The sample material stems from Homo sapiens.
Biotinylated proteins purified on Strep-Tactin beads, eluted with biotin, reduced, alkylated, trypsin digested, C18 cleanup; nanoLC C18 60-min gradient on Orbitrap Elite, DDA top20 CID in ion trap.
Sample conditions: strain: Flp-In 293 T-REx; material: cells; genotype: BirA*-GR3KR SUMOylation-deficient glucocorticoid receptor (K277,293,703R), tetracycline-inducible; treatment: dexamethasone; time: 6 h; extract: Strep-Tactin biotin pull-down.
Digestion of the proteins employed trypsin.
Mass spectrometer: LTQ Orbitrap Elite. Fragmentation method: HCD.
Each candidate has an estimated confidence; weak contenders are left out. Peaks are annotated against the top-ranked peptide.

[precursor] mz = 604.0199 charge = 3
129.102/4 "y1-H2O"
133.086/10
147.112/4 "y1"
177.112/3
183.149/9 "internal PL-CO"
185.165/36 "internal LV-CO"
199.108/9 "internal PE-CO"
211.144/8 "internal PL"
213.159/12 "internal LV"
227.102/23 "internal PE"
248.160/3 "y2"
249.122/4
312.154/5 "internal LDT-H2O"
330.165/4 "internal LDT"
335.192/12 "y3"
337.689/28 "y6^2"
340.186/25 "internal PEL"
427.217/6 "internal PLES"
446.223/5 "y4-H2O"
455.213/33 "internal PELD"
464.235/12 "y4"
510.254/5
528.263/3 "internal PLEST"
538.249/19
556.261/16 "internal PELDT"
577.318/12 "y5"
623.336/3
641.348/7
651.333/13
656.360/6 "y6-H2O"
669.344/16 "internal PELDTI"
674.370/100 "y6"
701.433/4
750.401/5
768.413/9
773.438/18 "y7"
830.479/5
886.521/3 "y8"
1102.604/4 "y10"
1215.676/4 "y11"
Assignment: RLVPELDTIVPLESTK (very likely)
PTMs: none
Elemental formula: C81H140N20O26
Theoretical neutral mass: 1809.0248 Da
Source protein: Propionyl-CoA carboxylase beta chain, mitochondrial (PCCB, P05166)
Position in protein: 297-312
Organism: Homo sapiens
Termini: one end was not made by the enzyme